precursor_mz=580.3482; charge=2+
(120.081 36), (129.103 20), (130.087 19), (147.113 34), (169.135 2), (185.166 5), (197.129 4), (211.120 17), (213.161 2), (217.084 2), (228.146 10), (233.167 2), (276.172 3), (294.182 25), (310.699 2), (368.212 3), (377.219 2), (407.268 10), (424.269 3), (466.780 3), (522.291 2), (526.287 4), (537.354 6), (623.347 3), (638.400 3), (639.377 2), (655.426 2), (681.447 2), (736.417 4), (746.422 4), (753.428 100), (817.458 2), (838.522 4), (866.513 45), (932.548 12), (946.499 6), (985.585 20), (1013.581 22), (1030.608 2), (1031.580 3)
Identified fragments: y1 +K 147.113, y2 +F 294.182, y3 +L 407.268, y4 +D 522.291, y5 +T 623.347, y8 +PVI 932.548, y8++ 466.780, b2 +AR 228.146, b4 +PV 424.269, b5 +I 537.354, b6 +T 638.400, b7 +D 753.428, b7++ 377.219, b8 +L 866.513, b9 +F 1013.581, y1-H2O 129.103, y1-NH3 130.087, y2-H2O 276.172, b2-NH3 211.120, b6-H2O++ 310.699, b7-H2O++ 368.212, a8 838.522, a9 985.585, int. PV-CO 169.135, int. VI-CO 185.166, int. PV 197.129, int. VI 213.161, int. TD 217.084, int. PVITD 526.287, int. PVITDL 639.377, immonium F 120.081
Putative peptide: ARPVITDLFK
Conf.: 0.99
Modifications: none
Elemental formula: C54H90N14O14
Calculated mass: 1158.6761 Da
Bonds covered: 7 of 9
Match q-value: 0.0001
Organism: Saccharomyces cerevisiae
Order not shown by the fragments: A1-R2, P3-V4

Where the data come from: The sample originates from Saccharomyces cerevisiae. Digestion of the proteins employed trypsin. Fragmentation type: HCD.